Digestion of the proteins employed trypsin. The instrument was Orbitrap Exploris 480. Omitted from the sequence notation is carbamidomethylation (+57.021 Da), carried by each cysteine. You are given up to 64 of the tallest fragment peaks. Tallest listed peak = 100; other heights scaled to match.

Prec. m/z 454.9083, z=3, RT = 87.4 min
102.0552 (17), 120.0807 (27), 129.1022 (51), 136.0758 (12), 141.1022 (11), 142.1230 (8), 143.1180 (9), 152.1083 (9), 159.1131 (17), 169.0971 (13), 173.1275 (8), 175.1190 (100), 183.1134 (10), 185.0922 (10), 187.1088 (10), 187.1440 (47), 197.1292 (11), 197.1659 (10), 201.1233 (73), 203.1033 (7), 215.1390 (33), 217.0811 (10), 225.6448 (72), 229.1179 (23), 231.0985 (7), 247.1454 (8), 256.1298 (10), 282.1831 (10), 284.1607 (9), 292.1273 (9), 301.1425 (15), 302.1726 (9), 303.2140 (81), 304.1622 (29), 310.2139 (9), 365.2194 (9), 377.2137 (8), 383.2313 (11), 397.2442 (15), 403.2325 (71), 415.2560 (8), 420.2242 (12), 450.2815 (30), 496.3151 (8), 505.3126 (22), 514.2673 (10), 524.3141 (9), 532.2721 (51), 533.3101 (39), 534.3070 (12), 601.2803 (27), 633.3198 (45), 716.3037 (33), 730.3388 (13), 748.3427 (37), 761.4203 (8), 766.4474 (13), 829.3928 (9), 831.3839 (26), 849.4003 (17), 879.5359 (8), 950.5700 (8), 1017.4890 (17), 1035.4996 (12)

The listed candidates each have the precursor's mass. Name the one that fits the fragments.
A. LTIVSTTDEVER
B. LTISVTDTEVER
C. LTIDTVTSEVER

LTISVTDTEVER (B). For the b and y ions, the match counts are 8 for A, 10 for B and 6 for C.

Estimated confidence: high
Peak labels: y1 = 175.1190 | internal-IS = 201.1233 | y3 = 403.2325 | y4 = 532.2721 | a2 = 187.1440 | y5 = 633.3198 | y6 = 748.3427 | b2 = 215.1390 | y2 = 304.1622 | y7-H2O = 831.3839 | internal-EV = 229.1179 | internal-SV-CO = 159.1131 | y7 = 849.4003 | y9-H2O = 1017.4890 | imm(E) = 102.0552 | b4-H2O = 397.2442 | internal-SV-H2O = 169.0971 | y6-H2O = 730.3388 | y9 = 1035.4996 | b2-H2O = 197.1292 | internal-IS-H2O = 183.1134 | internal-SV = 187.1088 | internal-TD = 217.0811 | y4-H2O = 514.2673 | internal-TIS = 302.1726 | internal-TIS-H2O = 284.1607 | b3-H2O = 310.2139 | b5-H2O = 496.3151 | b4 = 415.2560 | internal-IS-CO = 173.1275 | internal-TE-CO = 203.1033 | internal-TE = 231.0985